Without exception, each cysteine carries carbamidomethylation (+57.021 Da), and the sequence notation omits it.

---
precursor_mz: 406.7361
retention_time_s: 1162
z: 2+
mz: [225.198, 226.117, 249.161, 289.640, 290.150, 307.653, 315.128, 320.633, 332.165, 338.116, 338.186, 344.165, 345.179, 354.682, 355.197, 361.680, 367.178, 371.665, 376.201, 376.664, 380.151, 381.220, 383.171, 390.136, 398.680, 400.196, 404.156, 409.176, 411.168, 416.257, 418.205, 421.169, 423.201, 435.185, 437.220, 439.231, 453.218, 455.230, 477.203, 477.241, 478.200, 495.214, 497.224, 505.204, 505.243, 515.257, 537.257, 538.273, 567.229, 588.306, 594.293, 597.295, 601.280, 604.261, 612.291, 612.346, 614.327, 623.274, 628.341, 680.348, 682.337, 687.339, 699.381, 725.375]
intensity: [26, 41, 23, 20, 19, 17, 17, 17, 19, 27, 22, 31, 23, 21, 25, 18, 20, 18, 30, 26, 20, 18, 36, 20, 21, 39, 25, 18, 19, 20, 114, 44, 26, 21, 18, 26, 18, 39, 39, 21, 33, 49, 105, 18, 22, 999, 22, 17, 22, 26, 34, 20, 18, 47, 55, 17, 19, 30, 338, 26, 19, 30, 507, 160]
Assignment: IALPQDR (confident)
Elemental formula: C35H61N11O11
Calculated monoisotopic mass: 811.4552 Da
Matched intensity: 56%
Bonds covered: 5 of 6
Precursor neutral mass: 811.458 Da
Matched peaks: 226.117 (internal-PQ), 290.150 (y2), 400.196 (y3-H2O), 418.205 (y3), 515.257 (y4), 628.341 (y5), 699.381 (y6)

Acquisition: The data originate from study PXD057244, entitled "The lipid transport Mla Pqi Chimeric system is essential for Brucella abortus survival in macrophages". Origin (species): Brucella abortus. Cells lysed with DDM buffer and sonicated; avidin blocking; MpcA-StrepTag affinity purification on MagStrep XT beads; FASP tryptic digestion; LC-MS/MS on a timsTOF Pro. Experimental condition: material: cell lysate; extract: Strep-tag affinity pull-down of MpcA (MagStrep XT beads). Protease used: trypsin. Instrument: timsTOF Pro.